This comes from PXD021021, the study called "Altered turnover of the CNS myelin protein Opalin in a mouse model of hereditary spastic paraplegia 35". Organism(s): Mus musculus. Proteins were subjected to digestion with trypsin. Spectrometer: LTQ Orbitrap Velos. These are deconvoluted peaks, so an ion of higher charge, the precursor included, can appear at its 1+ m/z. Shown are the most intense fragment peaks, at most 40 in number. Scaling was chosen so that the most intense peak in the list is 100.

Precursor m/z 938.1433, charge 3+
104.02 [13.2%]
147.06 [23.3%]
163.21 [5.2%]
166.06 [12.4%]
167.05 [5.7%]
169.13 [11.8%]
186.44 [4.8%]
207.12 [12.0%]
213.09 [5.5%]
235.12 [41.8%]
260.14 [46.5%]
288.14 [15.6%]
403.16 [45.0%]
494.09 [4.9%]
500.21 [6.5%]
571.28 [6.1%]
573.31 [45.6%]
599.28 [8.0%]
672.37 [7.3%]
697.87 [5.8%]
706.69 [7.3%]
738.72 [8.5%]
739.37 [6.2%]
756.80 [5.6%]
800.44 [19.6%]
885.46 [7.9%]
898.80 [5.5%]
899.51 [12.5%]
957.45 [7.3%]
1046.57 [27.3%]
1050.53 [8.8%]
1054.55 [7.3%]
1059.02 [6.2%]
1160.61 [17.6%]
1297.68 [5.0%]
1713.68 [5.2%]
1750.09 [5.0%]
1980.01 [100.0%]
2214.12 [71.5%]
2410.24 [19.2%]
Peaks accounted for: y18 (1980.01); y20 (2214.12); a2 (260.14); y5 (573.31); b3 (403.16); int(PH) (235.12); y9 (1046.57); a1 (147.06); y7 (800.44); y22 (2410.24); y10 (1160.61); b2 (288.14); y8 (899.51); int(PH-CO) (207.12); y19-NH3 2+ (1050.53); b5 (599.28); y16 2+ (885.46); b17 2+ (957.45); y6 (672.37); b4 (500.21); y19 2+ (1059.02); y12 2+ (697.87); int(DP) (213.09); y11 (1297.68)
Assignment: C[Propionamide]LDPVPHPINFGGPHNFVQVPGFPR
How sure: high, 99%
Modifications: propionamide on C1
Theoretical neutral mass: 2811.4068 Da
Bond coverage: 15 of 24
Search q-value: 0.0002
From protein: Contactin-associated protein 1 (Cntnap1, O54991)
Residues: 356-380
Organism: Mus musculus
Observed mass: 2811.408 Da
Order not shown by the fragments: C1-L2, P8-I9, N10-G13, P21-R25